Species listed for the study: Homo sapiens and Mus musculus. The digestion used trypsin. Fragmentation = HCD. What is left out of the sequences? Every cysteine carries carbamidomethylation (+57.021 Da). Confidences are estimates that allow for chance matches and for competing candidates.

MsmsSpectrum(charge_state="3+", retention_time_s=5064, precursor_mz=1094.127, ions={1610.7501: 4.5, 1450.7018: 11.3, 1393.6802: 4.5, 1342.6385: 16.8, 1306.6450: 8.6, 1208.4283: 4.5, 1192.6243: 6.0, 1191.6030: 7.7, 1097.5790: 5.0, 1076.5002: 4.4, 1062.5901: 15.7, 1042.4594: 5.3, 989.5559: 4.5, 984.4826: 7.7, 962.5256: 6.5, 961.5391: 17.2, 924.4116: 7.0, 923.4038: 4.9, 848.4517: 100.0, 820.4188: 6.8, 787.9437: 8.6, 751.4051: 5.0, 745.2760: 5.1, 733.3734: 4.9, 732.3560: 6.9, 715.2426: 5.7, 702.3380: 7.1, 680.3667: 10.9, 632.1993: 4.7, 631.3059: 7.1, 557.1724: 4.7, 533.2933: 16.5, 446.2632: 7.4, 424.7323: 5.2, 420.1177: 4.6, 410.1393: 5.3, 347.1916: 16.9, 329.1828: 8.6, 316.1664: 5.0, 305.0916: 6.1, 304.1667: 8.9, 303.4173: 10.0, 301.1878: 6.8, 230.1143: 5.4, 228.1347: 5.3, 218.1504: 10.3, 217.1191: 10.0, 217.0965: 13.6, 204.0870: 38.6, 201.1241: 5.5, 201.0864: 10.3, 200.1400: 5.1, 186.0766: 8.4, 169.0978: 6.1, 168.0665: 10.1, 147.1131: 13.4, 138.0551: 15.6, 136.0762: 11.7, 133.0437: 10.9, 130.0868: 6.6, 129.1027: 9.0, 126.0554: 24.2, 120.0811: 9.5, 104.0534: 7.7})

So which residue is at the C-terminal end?
Lysine, K.

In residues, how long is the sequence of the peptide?
Residue count: 29.

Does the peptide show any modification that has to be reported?
Reportable modification: yes; oxidation on M4.

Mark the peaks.
104.0534 is Imm-M | 120.0811 is Imm-F | 129.1027 is y1-18 | 130.0868 is y1-17 | 133.0437 is Imm-C(cam) | 136.0762 is Imm-Y | 147.1131 is y1 | 169.0978 is PA internal | 200.1400 is y2-18 | 201.0864 is AE internal | 201.1241 is y2-17 | 218.1504 is y2 | 305.0916 is CGS internal | 316.1664 is PAF internal | 329.1828 is y3-18 | 347.1916 is y3 | 410.1393 is b3 | 420.1177 is CGSD internal | 424.7323 is y8(2+) | 446.2632 is y4 | 533.2933 is y5 | 557.1724 is b4 | 631.3059 is PAFSVE internal | 680.3667 is y6 | 715.2426 is b6 | 733.3734 is y7-18 | 751.4051 is y7 | 848.4517 is y8 | 961.5391 is y9 | 1062.5901 is y10 | 1191.6030 is y11 | 1208.4283 is b10-18 | 1306.6450 is y12 | 1393.6802 is y13 | 1450.7018 is y14 | 1610.7501 is y15

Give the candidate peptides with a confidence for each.
YDMM[Oxidation]GTCSYTMAELCGSDETLPAFSVEAK
Probability: 0.90
Alternatives: YDM[Oxidation]MGTCSYTMAELCGSDETLPAFSVEAK (prob. 0.05)

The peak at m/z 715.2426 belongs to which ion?
For m/z 715.2426, the assignment is b6: the first 6 residues (YDMMGT), charge 1+.